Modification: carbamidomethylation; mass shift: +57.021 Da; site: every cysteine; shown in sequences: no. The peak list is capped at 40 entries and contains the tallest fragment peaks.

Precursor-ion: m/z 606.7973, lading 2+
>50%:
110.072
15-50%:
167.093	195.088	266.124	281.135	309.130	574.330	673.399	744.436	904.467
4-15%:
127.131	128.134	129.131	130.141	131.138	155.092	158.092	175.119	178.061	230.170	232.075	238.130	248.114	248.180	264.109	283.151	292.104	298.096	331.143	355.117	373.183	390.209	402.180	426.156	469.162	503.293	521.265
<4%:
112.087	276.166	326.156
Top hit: [Carbamyl]-AGHCAVAINTR
Confidence in the match: 99%
Modifications: carbamylation on the N-terminus
Molecular formula: C48H81N19O16S
Theoretical neutral mass: 1211.5829 Da
Precursor error: -2.4 ppm
Taxon: Homo sapiens
Measured neutral mass: 1211.580 Da
Order taken from the database: A1-G2
Fragment annotation:
110.07  imm(H)
904.47  y8
744.44  y7
195.09  int. GH
281.14  a3
673.40  y6
574.33  y5
167.09  int. GH-CO
309.13  b3
175.12  y1
331.14  int. CAV
521.27  y9++
426.16  int. GHCA
298.10  int. HC
469.16  b4
373.18  y3-NH3
390.21  y3
232.08  int. CA
355.12  int. GHC
402.18  int. CAVA
503.29  y4
158.09  y1-NH3
276.17  y2
112.09  imm(R-NH3)

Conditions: The analysed material came from Homo sapiens. Conditions of this sample: strain: U1810; material: lung cancer cell line cells; time: 32 h after transfection; method: TMT-10plex, HiRIEF, Q Exactive. Proteolytic enzyme: trypsin. The experiment used HCD for fragmentation.